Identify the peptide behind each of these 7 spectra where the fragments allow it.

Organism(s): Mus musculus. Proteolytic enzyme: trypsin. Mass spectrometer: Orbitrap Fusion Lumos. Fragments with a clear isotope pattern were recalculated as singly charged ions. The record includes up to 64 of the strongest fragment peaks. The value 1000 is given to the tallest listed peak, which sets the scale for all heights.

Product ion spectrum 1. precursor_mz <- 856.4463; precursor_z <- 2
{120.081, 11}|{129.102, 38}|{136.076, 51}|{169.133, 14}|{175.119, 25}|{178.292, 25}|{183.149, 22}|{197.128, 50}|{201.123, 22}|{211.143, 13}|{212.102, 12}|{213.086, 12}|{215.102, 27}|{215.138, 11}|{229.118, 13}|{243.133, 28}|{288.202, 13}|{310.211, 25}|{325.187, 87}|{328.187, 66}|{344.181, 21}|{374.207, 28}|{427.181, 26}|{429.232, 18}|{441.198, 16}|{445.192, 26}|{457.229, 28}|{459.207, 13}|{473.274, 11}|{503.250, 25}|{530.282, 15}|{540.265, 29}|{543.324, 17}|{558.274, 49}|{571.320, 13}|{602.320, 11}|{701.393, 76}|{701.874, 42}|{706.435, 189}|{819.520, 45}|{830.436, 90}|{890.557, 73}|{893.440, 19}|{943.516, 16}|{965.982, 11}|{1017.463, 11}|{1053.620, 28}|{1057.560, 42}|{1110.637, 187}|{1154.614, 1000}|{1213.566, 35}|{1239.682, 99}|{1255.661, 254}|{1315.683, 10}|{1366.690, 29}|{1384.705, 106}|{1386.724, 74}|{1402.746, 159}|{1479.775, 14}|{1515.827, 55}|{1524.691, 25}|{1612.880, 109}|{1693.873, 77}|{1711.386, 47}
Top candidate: LDVETQLAHDLTTQK, 0.50; alternatively LDEVTQLAHDLTTQK, 0.25
The peaks leave doubt about the order of one residue pair.
Peak identities for the leading candidate:
1154.614 → y10
1255.661 → y11
1384.705 → y12
328.187 → b3
197.128 → int LT-H2O
558.274 → b5
129.102 → y1-H2O
540.265 → b5-H2O
1366.690 → y12-H2O
457.229 → b4
215.102 → int DV
445.192 → int DVET
201.123 → a2
429.232 → a4
530.282 → a5
229.118 → b2
215.138 → int LT

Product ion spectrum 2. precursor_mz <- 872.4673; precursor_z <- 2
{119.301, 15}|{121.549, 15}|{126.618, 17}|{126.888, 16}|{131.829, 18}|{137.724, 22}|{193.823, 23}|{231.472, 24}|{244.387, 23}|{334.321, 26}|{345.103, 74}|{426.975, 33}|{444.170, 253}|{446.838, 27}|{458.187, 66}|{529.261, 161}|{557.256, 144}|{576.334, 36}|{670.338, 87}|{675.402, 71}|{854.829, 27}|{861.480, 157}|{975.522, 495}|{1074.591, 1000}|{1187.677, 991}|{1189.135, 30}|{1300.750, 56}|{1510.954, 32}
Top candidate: VNDDIIVNWVNTTLK, 0.99
Mods: none | Molecular formula: C78H126N20O25 | Cleavages seen: 7 of 14 | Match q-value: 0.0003
Peak identities:
1074.591 → y9
1187.677 → y10
975.522 → y8
444.170 → b4
529.261 → a5
861.480 → y7
557.256 → b5
670.338 → b6
345.103 → int NDD
675.402 → y6
458.187 → int NDDI
1300.750 → y11
576.334 → y5

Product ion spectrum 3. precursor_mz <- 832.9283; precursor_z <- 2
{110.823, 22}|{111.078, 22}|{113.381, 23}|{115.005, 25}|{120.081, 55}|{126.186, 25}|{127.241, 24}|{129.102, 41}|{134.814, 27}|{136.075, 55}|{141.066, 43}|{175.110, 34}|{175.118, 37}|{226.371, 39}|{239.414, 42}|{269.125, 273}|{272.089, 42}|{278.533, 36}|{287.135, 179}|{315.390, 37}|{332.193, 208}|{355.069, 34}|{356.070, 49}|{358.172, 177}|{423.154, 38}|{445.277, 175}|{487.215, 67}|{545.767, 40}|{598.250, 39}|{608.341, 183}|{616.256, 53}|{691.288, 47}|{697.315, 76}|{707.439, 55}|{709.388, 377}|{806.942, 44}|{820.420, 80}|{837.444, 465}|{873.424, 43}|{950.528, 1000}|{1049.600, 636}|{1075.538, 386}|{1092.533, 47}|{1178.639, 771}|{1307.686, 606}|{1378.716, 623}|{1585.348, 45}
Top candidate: GTQAEEVLQTYLNAK, 0.99
Mods: none | Molecular formula: C72H117N19O26 | Cleavages seen: 10 of 14 | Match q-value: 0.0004
Peak identities:
950.528 → y8
1178.639 → y10
1049.600 → y9
1378.716 → y12
1307.686 → y11
837.444 → y7
709.388 → y6
269.125 → b3-H2O
332.193 → y3
608.341 → y5
287.135 → b3
358.172 → b4
445.277 → y4
820.420 → y7-NH3
697.315 → b7-H2O
487.215 → b5
136.075 → imm. Y
616.256 → b6
141.066 → b2-H2O
129.102 → y1-H2O
598.250 → b6-H2O

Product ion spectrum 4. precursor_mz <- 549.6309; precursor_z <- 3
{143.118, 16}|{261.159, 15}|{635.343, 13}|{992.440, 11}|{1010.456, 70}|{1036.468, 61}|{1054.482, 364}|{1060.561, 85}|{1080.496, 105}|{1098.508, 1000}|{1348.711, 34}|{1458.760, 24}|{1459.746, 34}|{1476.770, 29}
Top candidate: AVQSLDKNGVDLLM[Oxidation]K, 0.60
Peak identities:
1348.711 → y12
1459.746 → y13-NH3
1476.770 → y13
1458.760 → y13-H2O
143.118 → a2
635.343 → y5

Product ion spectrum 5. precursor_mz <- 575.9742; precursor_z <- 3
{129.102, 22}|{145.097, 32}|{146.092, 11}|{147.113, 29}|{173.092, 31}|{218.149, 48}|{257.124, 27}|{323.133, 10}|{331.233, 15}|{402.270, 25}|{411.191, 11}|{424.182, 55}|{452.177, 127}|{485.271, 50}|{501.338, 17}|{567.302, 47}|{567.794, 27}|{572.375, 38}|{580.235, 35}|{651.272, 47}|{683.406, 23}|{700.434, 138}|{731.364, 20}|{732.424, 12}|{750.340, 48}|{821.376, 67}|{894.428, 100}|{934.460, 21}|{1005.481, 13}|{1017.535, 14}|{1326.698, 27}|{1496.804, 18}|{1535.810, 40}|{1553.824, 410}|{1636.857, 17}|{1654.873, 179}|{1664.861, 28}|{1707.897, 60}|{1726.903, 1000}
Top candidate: ATGGLHTQEVEQSLKK, 0.90
Mods: none | Molecular formula: C73H124N22O26 | Cleavages seen: 6 of 15 | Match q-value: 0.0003
Peak identities:
1553.824 → y14
1654.873 → y15
1535.810 → y14-H2O
145.097 → a2
173.092 → b2
147.113 → y1
1326.698 → y11
129.102 → y1-H2O
1496.804 → y13
1636.857 → y15-H2O
732.424 → y6

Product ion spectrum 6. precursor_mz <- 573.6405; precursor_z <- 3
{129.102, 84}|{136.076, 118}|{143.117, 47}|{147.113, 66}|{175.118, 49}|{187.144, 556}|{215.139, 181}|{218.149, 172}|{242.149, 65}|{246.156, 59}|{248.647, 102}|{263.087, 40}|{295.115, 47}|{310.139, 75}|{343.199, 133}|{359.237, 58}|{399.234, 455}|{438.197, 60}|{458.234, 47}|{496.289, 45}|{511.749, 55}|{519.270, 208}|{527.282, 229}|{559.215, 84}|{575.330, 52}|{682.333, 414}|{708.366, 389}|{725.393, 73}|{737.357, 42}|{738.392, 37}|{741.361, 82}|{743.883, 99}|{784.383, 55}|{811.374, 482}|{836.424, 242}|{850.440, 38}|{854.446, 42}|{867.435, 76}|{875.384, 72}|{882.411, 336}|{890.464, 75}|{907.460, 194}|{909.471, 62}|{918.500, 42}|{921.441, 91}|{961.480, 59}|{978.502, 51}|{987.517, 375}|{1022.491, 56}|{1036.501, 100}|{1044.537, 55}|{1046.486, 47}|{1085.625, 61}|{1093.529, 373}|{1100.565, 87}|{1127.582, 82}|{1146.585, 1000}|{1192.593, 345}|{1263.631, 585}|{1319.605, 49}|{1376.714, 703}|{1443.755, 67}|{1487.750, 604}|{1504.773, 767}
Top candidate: TLQLAVATHQEPPDAK, 0.99
Mods: none | Molecular formula: C75H123N21O25 | Cleavages seen: 11 of 15 | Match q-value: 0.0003
Peak identities:
1504.773 → y14
1376.714 → y13
1487.750 → y14-NH3
1263.631 → y12
187.144 → a2
1093.529 → y10
1192.593 → y11
527.282 → y5
215.139 → b2
218.149 → y2
343.199 → b3
743.883 → y14-H2O++
921.441 → y8
129.102 → y1-H2O
310.139 → int PPD
147.113 → y1
242.149 → int LQ
1022.491 → y9
784.383 → y7
511.749 → y9++
918.500 → b9-NH3

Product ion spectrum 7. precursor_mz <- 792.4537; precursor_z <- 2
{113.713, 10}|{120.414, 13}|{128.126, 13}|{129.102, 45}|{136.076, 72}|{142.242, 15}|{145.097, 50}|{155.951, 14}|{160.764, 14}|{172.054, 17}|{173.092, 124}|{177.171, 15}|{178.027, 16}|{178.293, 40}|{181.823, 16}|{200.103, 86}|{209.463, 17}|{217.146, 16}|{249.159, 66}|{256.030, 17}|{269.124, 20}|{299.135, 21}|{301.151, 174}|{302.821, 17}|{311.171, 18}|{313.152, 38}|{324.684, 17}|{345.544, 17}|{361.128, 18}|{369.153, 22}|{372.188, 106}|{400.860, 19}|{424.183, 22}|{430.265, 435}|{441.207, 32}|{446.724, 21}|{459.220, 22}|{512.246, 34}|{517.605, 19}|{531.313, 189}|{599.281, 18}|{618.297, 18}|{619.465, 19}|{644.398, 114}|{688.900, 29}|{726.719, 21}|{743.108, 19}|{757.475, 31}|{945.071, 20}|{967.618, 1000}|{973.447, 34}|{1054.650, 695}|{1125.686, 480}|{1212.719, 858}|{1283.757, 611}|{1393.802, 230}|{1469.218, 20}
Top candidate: TAQASASPLILTPSVK, 0.99
Mods: none | Molecular formula: C70H122N18O23 | Cleavages seen: 10 of 15 | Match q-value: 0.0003
Peak identities:
967.618 → y9
1212.719 → y12
1054.650 → y10
1283.757 → y13
1125.686 → y11
430.265 → y4
1393.802 → y14-H2O
531.313 → y5
301.151 → b3
173.092 → b2
644.398 → y6
372.188 → b4
200.103 → int AQ
145.097 → a2
129.102 → y1-H2O
512.246 → b6-H2O
441.207 → b5-H2O
757.475 → y7
459.220 → b5
599.281 → b7-H2O